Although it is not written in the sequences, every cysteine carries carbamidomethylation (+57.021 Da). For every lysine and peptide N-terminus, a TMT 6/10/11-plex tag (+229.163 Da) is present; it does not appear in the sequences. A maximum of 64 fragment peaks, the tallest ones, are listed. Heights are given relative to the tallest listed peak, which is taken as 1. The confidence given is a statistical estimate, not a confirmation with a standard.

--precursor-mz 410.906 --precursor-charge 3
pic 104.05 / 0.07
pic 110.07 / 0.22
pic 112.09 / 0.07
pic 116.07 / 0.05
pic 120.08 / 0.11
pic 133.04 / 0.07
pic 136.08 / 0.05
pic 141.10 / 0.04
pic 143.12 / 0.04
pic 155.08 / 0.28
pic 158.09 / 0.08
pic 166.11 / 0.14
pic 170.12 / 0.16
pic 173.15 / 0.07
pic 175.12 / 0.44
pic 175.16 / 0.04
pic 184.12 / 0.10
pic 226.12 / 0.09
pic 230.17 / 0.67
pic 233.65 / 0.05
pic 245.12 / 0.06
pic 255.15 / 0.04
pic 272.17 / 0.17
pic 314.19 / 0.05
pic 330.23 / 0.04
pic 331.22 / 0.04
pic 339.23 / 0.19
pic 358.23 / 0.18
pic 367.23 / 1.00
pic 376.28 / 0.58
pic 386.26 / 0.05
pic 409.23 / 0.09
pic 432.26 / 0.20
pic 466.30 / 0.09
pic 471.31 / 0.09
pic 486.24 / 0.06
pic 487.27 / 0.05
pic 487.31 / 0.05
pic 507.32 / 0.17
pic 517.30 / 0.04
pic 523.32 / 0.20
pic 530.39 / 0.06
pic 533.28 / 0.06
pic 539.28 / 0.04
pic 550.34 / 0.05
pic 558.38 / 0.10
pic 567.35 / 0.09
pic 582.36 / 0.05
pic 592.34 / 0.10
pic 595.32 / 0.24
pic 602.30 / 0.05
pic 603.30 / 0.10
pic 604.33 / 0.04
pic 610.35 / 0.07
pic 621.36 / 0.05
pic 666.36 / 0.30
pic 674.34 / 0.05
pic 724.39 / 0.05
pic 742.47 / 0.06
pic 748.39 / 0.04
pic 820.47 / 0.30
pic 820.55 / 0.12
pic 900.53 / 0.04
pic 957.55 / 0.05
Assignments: 367.23 (b1) | 230.17 (intact tag) | 376.28 (y1) | 110.07 (immonium H) | 523.32 (b3) | 339.23 (a1) | 507.32 (y2) | 592.34 (b4-H2O) | 184.12 (b1++) | 466.30 (b2) | 610.35 (b4) | 104.05 (immonium M) | 582.36 (a4) | 621.36 (y3) | 724.39 (b5) | 233.65 (b2++) | 604.33 (y3-NH3) | 748.39 (y5-NH3)
ID: HVGSNMK
Match probability: 99%
Calculated monoisotopic mass: 1229.6956 Da
Share of listed intensity explained: 45%
Bond coverage: 6 of 6
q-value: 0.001
Source protein: Prolow-density lipoprotein receptor-related protein 1 (LRP1, Q07954)
Organism: Homo sapiens
Neutral mass: 1229.696 Da
Order not shown by the fragments: none

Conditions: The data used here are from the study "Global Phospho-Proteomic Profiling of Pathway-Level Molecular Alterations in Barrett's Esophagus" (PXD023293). Biological source: Homo sapiens. Recorded for this sample: material: esophageal biopsy; multiplexed: Barrett's esophagus, paired adjacent normal and non-Barrett's control biopsies. Protease used: trypsin. The instrument in this experiment was Q Exactive HF-X. These are deconvoluted peaks, so an ion of higher charge, the precursor included, can appear at its 1+ m/z.